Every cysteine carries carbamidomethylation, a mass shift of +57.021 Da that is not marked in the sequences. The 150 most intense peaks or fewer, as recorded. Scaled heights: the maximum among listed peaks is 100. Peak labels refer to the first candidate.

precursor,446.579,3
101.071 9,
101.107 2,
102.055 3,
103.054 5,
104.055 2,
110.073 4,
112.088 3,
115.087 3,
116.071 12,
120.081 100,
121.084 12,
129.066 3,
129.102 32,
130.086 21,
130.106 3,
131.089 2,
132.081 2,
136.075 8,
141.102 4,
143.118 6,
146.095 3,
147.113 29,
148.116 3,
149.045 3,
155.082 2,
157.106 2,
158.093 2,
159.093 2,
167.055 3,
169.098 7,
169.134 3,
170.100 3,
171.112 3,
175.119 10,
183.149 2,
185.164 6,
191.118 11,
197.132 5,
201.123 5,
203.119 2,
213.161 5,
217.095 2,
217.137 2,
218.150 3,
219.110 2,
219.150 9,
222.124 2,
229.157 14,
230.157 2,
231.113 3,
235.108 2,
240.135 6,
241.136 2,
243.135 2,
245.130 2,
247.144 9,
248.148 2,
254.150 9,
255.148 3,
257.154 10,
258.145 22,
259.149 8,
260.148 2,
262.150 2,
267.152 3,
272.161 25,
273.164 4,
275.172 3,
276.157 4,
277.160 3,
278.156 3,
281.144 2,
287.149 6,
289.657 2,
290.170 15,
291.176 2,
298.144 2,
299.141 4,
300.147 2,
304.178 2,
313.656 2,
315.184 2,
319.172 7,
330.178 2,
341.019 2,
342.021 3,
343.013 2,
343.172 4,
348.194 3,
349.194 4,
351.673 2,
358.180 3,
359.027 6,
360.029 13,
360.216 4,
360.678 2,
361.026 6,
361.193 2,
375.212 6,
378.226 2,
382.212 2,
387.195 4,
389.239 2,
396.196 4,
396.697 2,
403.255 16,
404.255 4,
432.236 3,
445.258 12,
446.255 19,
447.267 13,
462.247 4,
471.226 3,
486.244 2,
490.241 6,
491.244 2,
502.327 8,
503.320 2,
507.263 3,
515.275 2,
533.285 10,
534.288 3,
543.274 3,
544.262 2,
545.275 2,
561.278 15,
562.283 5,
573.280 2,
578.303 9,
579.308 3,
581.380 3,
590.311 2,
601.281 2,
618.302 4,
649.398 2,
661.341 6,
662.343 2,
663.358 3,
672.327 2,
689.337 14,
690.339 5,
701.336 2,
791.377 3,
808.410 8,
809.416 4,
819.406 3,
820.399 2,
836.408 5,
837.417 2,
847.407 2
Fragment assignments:
m/z 147.113: y_1 +K
m/z 290.170: y_2 +E[Methyl]
m/z 403.255: y_3 +L
m/z 502.327: y_4 +V
m/z 649.398: y_5 +F
m/z 219.110: b_2 +AF
m/z 375.212: b_3 +R
m/z 432.236: b_4 +G
m/z 561.278: b_5 +E
m/z 281.144: b_5++
m/z 689.337: b_6 +Q
m/z 836.408: b_7 +F
m/z 129.102: y_1-H2O
m/z 130.086: y_1-NH3
m/z 272.161: y_2-H2O
m/z 543.274: b_5-H2O
m/z 544.262: b_5-NH3
m/z 191.118: a_2
m/z 533.285: a_5
m/z 661.341: a_6
m/z 808.410: a_7
m/z 343.172: internal-RGE
m/z 490.241: internal-FRGE
m/z 101.071: Q immonium
m/z 101.107: K immonium
m/z 102.055: E immonium
m/z 112.088: R-NH3 immonium
m/z 120.081: F immonium
m/z 121.084: F immonium M+1
m/z 130.106: y_1-H2O M+1
m/z 131.089: y_1-NH3 M+1
m/z 148.116: y_1 M+1
m/z 273.164: y_2-H2O M+1
m/z 291.176: y_2 M+1
m/z 404.255: y_3 M+1
m/z 491.244: internal-FRGE M+1
m/z 534.288: a_5 M+1
m/z 562.283: b_5 M+1
m/z 662.343: a_6 M+1
m/z 690.339: b_6 M+1
m/z 809.416: a_7 M+1
m/z 837.417: b_7 M+1
Possible sequences:
1. AFRGEQFVLE[Methyl]K	fairly high
PTMs: methylation on E10 | Formula: C62H96N16O17 | Calculated monoisotopic mass: 1336.7139 Da | Share of listed intensity explained: 48% | Backbone bonds with an ion: 9 of 10 | Organism: Mus musculus | Precursor neutral mass: 1336.715 Da | Order not shown by the fragments: A1-F2

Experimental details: Sample source (organism): Mus musculus. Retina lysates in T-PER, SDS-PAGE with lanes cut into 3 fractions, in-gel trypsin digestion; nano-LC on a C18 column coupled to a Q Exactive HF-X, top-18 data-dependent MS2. Sample conditions: strain: C57BL/6J; material: retina; extract: global proteome (no glycan enrichment). Protease: trypsin. Ions fragmented via HCD.